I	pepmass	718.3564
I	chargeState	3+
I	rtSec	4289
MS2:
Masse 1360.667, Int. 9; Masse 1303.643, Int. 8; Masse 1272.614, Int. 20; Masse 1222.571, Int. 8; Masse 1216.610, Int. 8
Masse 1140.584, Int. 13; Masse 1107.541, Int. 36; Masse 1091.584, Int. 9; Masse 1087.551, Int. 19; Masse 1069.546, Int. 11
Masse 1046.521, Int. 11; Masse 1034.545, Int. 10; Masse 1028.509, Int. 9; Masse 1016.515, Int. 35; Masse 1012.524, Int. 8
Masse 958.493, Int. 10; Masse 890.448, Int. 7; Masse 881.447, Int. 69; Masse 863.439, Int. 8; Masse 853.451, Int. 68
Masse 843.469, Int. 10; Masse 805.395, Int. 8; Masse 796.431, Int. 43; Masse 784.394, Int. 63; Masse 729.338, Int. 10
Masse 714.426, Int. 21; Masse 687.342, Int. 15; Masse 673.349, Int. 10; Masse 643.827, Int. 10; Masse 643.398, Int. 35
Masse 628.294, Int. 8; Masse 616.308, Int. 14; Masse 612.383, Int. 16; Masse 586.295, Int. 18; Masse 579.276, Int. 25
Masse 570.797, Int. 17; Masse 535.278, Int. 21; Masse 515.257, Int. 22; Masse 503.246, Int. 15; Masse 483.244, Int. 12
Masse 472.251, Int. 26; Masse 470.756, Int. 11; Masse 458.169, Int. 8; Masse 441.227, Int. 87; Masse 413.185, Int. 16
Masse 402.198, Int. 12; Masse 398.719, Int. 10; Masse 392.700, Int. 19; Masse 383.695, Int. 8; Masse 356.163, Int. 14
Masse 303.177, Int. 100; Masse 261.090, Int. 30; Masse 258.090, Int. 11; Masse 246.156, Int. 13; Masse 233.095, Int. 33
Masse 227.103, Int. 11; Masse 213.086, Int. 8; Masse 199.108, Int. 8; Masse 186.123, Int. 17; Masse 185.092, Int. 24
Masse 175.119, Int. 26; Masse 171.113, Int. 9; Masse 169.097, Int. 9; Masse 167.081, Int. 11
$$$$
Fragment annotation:
| m/z | ion |
|---|---|
| 175.119 | y(1) |
| 303.177 | y(2) |
| 515.257 | y(4) |
| 616.308 | y(5) |
| 687.342 | y(6) |
| 784.394 | y(7) |
| 392.700 | y(7)++ |
| 881.447 | y(8) |
| 441.227 | y(8)++ |
| 1107.541 | y(10) |
| 1222.571 | y(11) |
| 805.395 | y(15)++ |
| 890.448 | y(17)++ |
| 261.090 | b(2) |
| 1046.521 | b(10) |
| 1272.614 | b(12) |
| 383.695 | y(7)-H2O++ |
| 863.439 | y(8)-H2O |
| 356.163 | b(3)-H2O |
| 413.185 | b(4)-H2O |
| 1028.509 | b(10)-H2O |
| 628.294 | b(12)-NH3++ |
| 233.095 | a(2) |
| 169.097 | int(PA) |
| 171.113 | int(LG) |
| 185.092 | int(DP-CO) |
| 186.123 | int(GK) |
| 199.108 | int(TP) |
| 213.086 | int(DP) |
| 227.103 | int(PE) |
| 402.198 | int(TGKD) |
| 579.276 | int(PPATPD) |
Plausible peptides:
1) EMLGLTTGKDPEPPATPDQR - confident, 99%
PTMs: none
Chemical formula: C91H149N25O33S
Precursor error: +0.2 ppm
Cleavages seen: 12 of 19
Protein match: Amidohydrolase 3 domain-containing protein (SPO1605, Q5LT09)
Protein positions: 203-222
Order taken from the database: E1-M2, G4-L5, T6-K9, P11-E12, P17-D18

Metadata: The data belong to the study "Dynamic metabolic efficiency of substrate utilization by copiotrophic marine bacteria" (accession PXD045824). Organisms in this study: Alteromonas macleodii and Ruegeria pomeroyi DSS-3. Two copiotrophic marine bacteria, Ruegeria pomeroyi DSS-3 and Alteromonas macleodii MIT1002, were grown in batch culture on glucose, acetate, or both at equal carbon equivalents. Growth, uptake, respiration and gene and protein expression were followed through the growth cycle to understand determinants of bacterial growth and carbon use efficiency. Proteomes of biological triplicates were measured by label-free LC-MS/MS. Sample details: strain: DSS-3; material: cells; medium: glucose + acetate. The sample was digested using trypsin. Measured on Orbitrap Fusion.